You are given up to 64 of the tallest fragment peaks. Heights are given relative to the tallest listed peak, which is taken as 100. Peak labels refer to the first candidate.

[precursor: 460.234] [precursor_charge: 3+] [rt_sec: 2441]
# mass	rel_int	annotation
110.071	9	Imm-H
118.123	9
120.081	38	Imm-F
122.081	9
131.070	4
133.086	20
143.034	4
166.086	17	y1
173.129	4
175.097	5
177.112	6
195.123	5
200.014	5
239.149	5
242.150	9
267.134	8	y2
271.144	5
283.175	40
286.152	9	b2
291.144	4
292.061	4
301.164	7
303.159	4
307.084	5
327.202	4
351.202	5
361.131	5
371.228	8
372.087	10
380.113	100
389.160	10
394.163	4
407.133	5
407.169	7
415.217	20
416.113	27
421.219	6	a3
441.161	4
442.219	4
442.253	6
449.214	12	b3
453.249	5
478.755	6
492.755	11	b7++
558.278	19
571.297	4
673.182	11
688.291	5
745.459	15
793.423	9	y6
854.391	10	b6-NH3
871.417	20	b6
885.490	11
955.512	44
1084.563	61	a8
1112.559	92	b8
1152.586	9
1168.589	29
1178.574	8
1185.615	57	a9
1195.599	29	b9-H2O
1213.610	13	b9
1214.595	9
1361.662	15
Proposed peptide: REYHERLQTF (99%)
Chemical formula: C61H91N19O18
Calculated mass: 1377.6789 Da
Bond coverage: 7 of 9
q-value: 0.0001
Measured neutral mass: 1377.680 Da
Residues the ladder does not order: R1-E2, E5-R6

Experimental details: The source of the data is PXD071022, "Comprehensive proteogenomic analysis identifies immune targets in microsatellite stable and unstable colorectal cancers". The sample material stems from Homo sapiens. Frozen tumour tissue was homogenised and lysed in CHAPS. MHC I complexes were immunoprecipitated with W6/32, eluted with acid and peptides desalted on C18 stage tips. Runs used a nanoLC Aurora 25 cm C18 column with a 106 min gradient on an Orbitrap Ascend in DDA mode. Sample details: material: primary tumor tissue (sigmoid colon); clinical group: colon adenocarcinoma; extract: HLA class I peptides (W6/32 immunoprecipitation). The peptides went into the measurement without being digested by a protease. Mass spectrometer used: Orbitrap Ascend.